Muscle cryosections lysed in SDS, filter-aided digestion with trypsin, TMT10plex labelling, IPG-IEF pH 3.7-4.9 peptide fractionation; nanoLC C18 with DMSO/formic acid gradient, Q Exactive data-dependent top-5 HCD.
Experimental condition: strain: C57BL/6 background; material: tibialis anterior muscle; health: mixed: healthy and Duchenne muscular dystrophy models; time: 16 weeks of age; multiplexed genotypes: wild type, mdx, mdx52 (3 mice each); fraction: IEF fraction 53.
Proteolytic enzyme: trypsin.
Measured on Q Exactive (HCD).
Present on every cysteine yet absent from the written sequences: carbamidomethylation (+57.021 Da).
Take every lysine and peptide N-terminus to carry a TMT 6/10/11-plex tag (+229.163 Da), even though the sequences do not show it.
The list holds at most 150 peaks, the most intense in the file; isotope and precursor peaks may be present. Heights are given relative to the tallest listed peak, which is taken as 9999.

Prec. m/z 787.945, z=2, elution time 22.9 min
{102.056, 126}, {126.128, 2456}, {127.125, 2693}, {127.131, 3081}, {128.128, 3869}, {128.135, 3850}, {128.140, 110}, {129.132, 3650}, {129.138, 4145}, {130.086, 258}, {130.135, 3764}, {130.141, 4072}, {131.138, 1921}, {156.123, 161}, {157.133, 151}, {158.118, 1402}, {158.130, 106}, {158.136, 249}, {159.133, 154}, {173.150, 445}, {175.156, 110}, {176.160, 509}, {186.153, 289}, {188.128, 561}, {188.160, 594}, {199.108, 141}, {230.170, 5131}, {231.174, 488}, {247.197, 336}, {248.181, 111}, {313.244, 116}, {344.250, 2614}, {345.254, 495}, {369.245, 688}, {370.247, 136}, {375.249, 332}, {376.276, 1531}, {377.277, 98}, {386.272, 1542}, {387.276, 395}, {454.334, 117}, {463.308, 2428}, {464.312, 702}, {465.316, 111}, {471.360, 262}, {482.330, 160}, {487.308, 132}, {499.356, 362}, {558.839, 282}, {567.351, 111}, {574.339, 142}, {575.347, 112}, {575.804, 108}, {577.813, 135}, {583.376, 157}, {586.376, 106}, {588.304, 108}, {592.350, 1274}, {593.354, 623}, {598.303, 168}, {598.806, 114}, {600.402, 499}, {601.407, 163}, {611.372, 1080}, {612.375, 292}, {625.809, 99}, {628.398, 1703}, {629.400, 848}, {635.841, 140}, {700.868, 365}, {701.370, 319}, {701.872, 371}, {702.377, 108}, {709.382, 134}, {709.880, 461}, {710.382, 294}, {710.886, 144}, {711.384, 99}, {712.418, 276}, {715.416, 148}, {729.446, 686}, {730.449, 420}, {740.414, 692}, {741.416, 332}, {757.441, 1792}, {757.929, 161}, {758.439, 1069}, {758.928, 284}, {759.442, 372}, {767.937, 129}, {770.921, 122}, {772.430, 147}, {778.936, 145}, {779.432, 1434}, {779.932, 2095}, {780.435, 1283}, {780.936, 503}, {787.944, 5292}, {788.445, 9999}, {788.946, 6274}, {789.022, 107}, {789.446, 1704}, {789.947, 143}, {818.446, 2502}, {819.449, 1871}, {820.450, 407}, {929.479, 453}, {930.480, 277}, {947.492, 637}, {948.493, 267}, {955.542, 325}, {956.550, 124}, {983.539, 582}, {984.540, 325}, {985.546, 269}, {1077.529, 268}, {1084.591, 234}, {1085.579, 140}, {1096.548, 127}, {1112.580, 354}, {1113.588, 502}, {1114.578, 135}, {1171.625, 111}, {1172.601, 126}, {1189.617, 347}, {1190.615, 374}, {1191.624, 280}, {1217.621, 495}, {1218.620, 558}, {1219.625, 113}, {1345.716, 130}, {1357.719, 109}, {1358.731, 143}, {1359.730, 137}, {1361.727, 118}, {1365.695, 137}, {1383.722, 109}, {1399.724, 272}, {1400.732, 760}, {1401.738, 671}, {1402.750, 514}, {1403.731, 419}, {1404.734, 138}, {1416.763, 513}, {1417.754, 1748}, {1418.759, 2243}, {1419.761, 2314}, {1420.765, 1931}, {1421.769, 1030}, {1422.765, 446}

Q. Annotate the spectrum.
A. 376.276 y1, 463.308 y2, 592.350 y3, 818.446 y5, 947.492 y6, 1189.617 y8, 386.272 b1, 499.356 b2, 628.398 b3, 757.441 b4, 983.539 b6, 1112.580 b7, 574.339 y3-H2O, 929.479 y6-H2O, 482.330 b2-NH3, 611.372 b3-NH3, 740.414 b4-NH3, 471.360 a2, 600.402 a3, 729.446 a4, 955.542 a6, 1084.591 a7, 778.936 precursor-H2O(2+), 779.432 precursor-NH3(2+), 787.944 precursor(2+), 102.056 immonium E, 230.170 cleaved tag, 126.128 reporter, 127.125 reporter, 127.131 reporter, 128.128 reporter, 128.135 reporter, 128.140 reporter, 129.132 reporter, 129.138 reporter, 130.135 reporter, 130.141 reporter, 131.138 reporter, 231.174 cleaved tag 13C, 377.277 y1 13C, 387.276 b1 13C, 464.312 y2 13C, 465.316 y2 13C2, 593.354 y3 13C, 601.407 a3 13C, 612.375 b3-NH3 13C, 629.400 b3 13C, 730.449 a4 13C, 741.416 b4-NH3 13C, 758.439 b4 13C, 759.442 b4 13C2, 779.932 precursor-NH3(2+) 13C, 780.435 precursor-NH3(2+) 13C2, 780.936 precursor-NH3(2+) 13C3, 788.445 precursor(2+) 13C, 788.946 precursor(2+) 13C2, 789.446 precursor(2+) 13C3, 819.449 y5 13C, 820.450 y5 13C2, 930.480 y6-H2O 13C, 948.493 y6 13C, 956.550 a6 13C, 984.540 b6 13C, 985.546 b6 13C2, 1190.615 y8 13C, 1191.624 y8 13C2

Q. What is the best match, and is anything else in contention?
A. RLEEPEESK (high)